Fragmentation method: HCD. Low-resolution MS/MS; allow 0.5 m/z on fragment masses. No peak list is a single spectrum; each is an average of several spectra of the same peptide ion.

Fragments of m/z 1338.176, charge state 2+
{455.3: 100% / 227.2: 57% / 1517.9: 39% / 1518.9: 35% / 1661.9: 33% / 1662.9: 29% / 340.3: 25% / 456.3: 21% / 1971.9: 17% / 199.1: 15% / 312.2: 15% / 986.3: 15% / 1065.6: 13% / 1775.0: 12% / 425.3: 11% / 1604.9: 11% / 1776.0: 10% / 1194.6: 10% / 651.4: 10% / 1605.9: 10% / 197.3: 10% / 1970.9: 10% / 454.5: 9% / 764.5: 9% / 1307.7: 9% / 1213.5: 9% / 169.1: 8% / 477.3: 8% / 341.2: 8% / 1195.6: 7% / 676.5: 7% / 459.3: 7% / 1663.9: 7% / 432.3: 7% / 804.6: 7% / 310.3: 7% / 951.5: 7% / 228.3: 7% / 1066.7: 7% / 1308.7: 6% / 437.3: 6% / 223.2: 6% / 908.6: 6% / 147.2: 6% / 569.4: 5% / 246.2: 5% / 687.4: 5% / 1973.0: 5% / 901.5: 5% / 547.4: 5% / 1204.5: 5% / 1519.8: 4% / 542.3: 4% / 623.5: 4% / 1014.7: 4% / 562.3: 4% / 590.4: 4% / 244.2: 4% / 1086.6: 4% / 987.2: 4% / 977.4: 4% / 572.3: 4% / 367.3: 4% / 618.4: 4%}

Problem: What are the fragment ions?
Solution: y13 = 1517.9, y13 iso1 = 1518.9, y15 = 1661.9, y15 iso1 = 1662.9, y18++ = 986.3, y9 = 1065.6, y16 = 1775.0, y14 = 1604.9, y16 iso1 = 1776.0, y10 = 1194.6, y14 iso1 = 1605.9, y18 = 1970.9, y11 = 1307.7, y22++ = 1213.5, b4 = 477.3, y10 iso1 = 1195.6, y6 = 676.5, b4-H2O = 459.3, y4 = 432.3, y7 = 804.6, y8 = 951.5, y9 iso1 = 1066.7, y11 iso1 = 1308.7, a2 = 223.2, y1 = 147.2, y2 = 246.2, b6-H2O = 687.4, b8 = 901.5, y5 = 547.4, b9 = 1014.7, a5 = 562.3, b5 = 590.4, b5-H2O = 572.3

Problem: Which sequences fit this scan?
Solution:
#1 SYPEIDPVLGSPLLENFQEDSVVK, very strong, 99%